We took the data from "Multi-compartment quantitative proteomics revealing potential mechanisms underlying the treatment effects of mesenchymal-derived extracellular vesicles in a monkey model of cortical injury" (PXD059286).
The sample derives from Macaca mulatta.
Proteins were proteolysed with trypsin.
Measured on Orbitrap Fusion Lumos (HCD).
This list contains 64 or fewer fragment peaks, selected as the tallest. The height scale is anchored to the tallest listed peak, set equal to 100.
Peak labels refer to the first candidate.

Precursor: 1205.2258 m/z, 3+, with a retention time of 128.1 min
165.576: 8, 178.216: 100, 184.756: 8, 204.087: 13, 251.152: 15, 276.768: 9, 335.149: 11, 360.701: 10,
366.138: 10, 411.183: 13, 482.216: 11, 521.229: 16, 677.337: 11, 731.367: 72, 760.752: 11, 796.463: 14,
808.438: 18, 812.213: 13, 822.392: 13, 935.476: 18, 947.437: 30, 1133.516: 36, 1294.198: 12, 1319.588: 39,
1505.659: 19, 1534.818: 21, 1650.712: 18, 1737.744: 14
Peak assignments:
731.367	y(5)
1319.588	y(10)
1133.516	y(8)
947.437	y(7)
1505.659	y(11)
935.476	b(9)
521.229	y(3)
251.152	b(2)
822.392	b(8)
411.183	b(3)
482.216	b(4)
335.149	y(2)
Candidate: LHC[Carbamidomethyl]APGSVLGNTQVVESQSGSWGEWSEPLWC[Carbamidomethyl]R (prob. 0.90)
Mods: carbamidomethylation on C3 and carbamidomethylation on C31
Chemical formula: C157H233N45O50S2
Calculated monoisotopic mass: 3612.6514 Da
Explained intensity: 50%
Cleavages seen: 12 of 31
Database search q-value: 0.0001
Source protein: Vitelline membrane outer layer protein 1 homolog (VMO1, F7HR94)
Protein positions: 84-115
Protein's organism: Macaca mulatta
Neutral mass: 3612.656 Da
Stretches of unproven order: L1-H2, P5-V8, G10-S21, G23-E24, S26-E27, P28-L29, C31-R32